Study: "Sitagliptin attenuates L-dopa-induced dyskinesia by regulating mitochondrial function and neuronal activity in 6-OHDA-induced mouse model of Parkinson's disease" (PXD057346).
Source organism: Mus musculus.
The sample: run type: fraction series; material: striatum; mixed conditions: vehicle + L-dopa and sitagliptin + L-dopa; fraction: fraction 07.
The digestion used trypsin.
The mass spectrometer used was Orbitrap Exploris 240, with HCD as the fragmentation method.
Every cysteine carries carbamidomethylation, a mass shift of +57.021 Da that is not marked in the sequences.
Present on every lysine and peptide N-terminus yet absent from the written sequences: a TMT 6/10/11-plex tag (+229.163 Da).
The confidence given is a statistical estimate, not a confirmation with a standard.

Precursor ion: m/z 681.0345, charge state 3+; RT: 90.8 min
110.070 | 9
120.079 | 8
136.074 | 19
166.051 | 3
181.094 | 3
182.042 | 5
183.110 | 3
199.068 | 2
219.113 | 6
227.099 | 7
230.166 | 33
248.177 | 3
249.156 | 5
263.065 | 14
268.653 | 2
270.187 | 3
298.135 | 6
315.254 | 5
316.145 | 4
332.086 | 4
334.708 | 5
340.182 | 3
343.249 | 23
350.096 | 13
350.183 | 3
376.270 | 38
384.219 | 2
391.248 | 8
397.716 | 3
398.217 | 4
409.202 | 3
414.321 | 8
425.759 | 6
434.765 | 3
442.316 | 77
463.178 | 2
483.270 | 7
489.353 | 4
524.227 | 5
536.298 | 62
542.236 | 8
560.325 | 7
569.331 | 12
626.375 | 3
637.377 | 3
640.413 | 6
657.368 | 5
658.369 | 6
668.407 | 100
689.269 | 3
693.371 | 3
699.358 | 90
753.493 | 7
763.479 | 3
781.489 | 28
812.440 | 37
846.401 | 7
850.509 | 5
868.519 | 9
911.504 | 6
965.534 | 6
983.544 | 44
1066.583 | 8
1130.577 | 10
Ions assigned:
ion	m/z
b4	668.407
y3	699.358
b2	442.316
y2	536.298
b7	983.544
y1	376.270
y4	812.440
tag ion	230.166
b5	781.489
b1	343.249
Imm-Y	136.074
DM[Oxidation] internal	263.065
SDM[Oxidation] internal	350.096
b8	1130.577
b6	868.519
a2	414.321
PELSD internal	542.236
b8-CH4SO	1066.583
a5	753.493
PE internal	227.099
y5	911.504
a4	640.413
b7-H2O	965.534
LSD-H2O internal	298.135
a1	315.254
b6-H2O	850.509
LSD internal	316.145
SDM[Oxidation]-H2O internal	332.086
PELSDM[Oxidation] internal	689.269
y3^2+	350.183
b5-H2O	763.479
PEL internal	340.182
y2^2+	268.653
LSDM[Oxidation] internal	463.178
Candidates, best first:
#1 LVPELSDM[Oxidation]VIYCK, 99%
Chemical formula: C86[13C]8H155N17[15N]2O26S2
Calculated mass: 2040.1041 Da
Mass error: -11.0 ppm
Source protein: 1-phosphatidylinositol 4,5-bisphosphate phosphodiesterase delta-1 (Plcd1, Q8R3B1)
Position in protein: 488-500
Species: Mus musculus